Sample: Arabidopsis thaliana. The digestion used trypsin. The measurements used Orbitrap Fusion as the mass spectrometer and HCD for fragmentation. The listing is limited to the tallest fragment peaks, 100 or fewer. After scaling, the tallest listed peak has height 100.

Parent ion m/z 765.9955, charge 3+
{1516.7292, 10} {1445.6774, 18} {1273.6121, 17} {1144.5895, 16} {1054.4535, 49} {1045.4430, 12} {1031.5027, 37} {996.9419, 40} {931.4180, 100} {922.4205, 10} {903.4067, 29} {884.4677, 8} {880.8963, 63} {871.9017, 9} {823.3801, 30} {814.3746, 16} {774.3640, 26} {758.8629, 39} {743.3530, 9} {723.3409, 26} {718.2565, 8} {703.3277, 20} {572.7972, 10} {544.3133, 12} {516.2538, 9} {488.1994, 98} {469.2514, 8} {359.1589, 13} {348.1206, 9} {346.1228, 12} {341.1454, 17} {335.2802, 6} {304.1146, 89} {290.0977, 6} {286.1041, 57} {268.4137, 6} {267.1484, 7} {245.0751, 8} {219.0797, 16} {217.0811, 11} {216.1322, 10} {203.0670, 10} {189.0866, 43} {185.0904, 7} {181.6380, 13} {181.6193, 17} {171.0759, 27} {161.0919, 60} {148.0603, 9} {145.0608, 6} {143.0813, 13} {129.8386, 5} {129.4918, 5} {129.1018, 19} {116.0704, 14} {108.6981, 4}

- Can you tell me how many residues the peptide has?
  Residue count: 22.

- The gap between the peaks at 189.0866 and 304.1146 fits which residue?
  Measured gap 115.0280 versus residue mass 115.0269: a match to aspartate (D).

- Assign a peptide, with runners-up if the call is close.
  TSDMTDEAGDEIKEASKPDGAE
Estimated confidence: 99%

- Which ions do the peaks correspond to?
  - y18++, 931.4180
- y5, 488.1994
- b3, 304.1146
- y17++, 880.8963
- a2, 161.0919
- b3-H2O, 286.1041
- y20++, 1054.4535
- b2, 189.0866
- y19++, 996.9419
- y15++, 758.8629
- y10, 1031.5027
- y16++, 823.3801
- y9, 903.4067
- b2-H2O, 171.0759
- y8, 774.3640
- y14++, 723.3409
- y7, 703.3277
- y14, 1445.6774
- int PDGA, 341.1454
- y16-H2O++, 814.3746
- y11, 1144.5895
- int TDE, 346.1228
- y20-H2O++, 1045.4430
- int TD, 217.0811
- y15, 1516.7292
- int SD, 203.0670
- y18-H2O++, 922.4205
- y11++, 572.7972
- int DMT, 348.1206
- y10++, 516.2538
- y1, 148.0603
- int DE, 245.0751

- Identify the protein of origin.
  14-3-3-like protein GF14 psi (GRF3, P42644), residues 234 to 255; the same sequence is also encoded elsewhere (other genes: 1).

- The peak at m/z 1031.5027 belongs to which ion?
  The identity of the m/z 1031.5027 peak is y10: the last 10 residues (KEASKPDGAE), charge 1+.

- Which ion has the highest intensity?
  mz=931.4180; ion=y18++; description=the last 18 residues (TDEAGDEIKEASKPDGAE), charge 2+

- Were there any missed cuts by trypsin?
  1, namely after K13.